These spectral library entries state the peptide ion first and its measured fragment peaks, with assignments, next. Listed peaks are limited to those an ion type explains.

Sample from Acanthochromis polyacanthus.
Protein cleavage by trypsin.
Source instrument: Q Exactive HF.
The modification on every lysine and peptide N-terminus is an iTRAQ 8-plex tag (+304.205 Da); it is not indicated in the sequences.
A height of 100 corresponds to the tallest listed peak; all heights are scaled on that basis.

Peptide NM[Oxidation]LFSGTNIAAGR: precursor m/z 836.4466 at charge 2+
158.093	20	y(1)-NH3
175.119	100	y(1)
305.211	37	intact tag
419.252	64	b(1)
502.291	24	b(2)-CH4SO
759.408	23	y(8)
804.442	68	prec-CH4SO++
846.445	34	y(9)
993.511	37	y(10)
1106.602	25	y(11)
1189.631	26	y(12)-CH4SO
1369.702	26	b(10)
Match confidence: very high

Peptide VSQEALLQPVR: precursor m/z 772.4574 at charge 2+
101.071	18	imm(Q)
175.119	100	y(1)
305.210	49	intact tag
354.215	26	y(3)-NH3
371.241	25	y(3)
404.278	80	b(1)
796.503	22	y(7)
1053.609	17	y(9)
1140.637	85	y(10)
Match confidence: very high